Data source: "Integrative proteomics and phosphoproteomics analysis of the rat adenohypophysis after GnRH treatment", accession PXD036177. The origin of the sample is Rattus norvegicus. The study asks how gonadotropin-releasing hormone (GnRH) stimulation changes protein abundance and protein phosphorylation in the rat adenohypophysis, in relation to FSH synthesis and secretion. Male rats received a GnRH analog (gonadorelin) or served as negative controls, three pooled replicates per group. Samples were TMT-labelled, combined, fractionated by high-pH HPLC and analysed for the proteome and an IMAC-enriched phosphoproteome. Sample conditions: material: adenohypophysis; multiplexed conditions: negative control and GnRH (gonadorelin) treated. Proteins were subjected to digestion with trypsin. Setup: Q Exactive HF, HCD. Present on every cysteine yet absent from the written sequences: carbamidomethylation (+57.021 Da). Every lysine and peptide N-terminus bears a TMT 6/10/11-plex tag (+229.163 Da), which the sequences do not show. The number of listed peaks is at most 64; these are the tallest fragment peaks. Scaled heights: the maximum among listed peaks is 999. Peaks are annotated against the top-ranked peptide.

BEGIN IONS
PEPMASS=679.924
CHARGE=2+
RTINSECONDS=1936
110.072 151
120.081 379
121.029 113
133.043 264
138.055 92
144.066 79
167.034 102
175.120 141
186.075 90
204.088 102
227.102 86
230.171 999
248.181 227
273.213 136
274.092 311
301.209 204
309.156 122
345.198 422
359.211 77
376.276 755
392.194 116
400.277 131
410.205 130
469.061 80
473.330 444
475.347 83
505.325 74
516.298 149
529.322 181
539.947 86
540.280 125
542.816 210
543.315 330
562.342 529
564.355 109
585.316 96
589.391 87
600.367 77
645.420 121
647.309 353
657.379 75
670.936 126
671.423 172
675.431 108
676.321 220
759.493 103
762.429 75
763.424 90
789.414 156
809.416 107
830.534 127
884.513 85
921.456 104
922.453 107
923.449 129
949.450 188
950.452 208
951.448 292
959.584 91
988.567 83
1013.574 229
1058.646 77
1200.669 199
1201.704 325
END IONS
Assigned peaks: {"376.28": "y1 +K", "475.35": "y2 +V", "589.39": "y3 +N", "759.49": "y5 +GL", "830.53": "y6 +A", "959.58": "y7 +E", "1058.65": "y8 +V", "301.21": "b1 +A", "400.28": "b2 +V", "529.32": "b3 +E", "600.37": "b4 +A", "657.38": "b5 +G", "884.51": "b7 +LN", "273.21": "a1", "671.42": "prec-NH3²⁺", "230.17": "whole tag"}
Top hit: AVEAGLNVK
Assignment confidence: 0.99
Calculated mass: 1357.8335 Da | Matched intensity: 29% | Bond coverage: 8 of 8 | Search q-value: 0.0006 | Protein: Cytoplasmic aconitate hydratase (Aco1, Q63270) | Position in protein: 456-464 | Species: Rattus norvegicus | Order not shown by the fragments: none